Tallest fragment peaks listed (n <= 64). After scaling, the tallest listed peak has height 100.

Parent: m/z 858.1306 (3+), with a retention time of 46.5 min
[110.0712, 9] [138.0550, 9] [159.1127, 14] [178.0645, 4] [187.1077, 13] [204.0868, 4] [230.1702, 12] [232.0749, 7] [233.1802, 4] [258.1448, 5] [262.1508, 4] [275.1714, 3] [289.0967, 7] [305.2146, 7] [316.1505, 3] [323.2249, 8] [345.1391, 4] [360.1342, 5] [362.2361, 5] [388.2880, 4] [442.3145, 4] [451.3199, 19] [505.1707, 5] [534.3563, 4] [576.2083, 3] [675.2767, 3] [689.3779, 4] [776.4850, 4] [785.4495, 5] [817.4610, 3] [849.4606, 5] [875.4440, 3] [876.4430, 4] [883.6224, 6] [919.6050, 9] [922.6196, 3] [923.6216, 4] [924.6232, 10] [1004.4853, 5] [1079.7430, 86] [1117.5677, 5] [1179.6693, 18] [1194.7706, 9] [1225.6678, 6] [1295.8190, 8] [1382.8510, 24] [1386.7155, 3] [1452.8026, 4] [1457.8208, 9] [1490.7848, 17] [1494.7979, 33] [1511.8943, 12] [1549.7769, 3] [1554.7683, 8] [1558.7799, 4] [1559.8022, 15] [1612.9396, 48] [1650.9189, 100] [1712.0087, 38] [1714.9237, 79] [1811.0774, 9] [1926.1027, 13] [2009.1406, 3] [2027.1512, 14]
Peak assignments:
451.32 → y1
883.62 → y2
442.31 → y2(2+)
1079.74 → y4
1194.77 → y5
1295.82 → y6
1382.85 → y7
1511.89 → y8
1612.94 → y9
1712.01 → y10
1811.08 → y11
1926.10 → y12
2027.15 → y13
187.11 → b2
258.14 → b3
2009.14 → y13-H2O
159.11 → a2
232.07 → internal AC[Carbamidomethyl]
289.10 → internal C[Carbamidomethyl]Q
316.15 → internal TDV
345.14 → internal QTD
360.13 → internal AC[Carbamidomethyl]Q
505.17 → internal C[Carbamidomethyl]QTD
305.21 → cleaved tag
Sequence: SVAC[Carbamidomethyl]QTDVVTESTDPVK[TMTpro]K[TMTpro]
Confidence: confident, 99%
PTMs: carbamidomethylation on C4, a TMTpro tag on K17 and a TMTpro tag on K18 | Calculated monoisotopic mass: 2571.3711 Da | Matched intensity: 45% | Cleavages seen: 14 of 17 | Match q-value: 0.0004 | Protein match: Cortactin-binding protein 2 (Cttnbp2, Q2IBD4) | Position in protein: 303-320 | Organism: Rattus norvegicus | Neutral mass: 2571.370 Da | Residues the ladder does not order: S1-V2, C4-Q5, P15-V16

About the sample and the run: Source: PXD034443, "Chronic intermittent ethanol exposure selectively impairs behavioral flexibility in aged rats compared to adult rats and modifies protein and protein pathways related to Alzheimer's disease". The sample was prepared from Rattus norvegicus. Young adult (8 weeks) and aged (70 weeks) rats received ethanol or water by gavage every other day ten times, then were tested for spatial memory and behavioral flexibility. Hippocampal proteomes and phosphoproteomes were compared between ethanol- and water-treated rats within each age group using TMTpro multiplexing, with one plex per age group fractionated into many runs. Sample conditions: material: hippocampus; time: young adult (8 weeks old at start); tmt mix: ethanol gavage and water gavage rats; fraction: 16. Protease for the digest: trypsin. Data were collected on Q Exactive HF.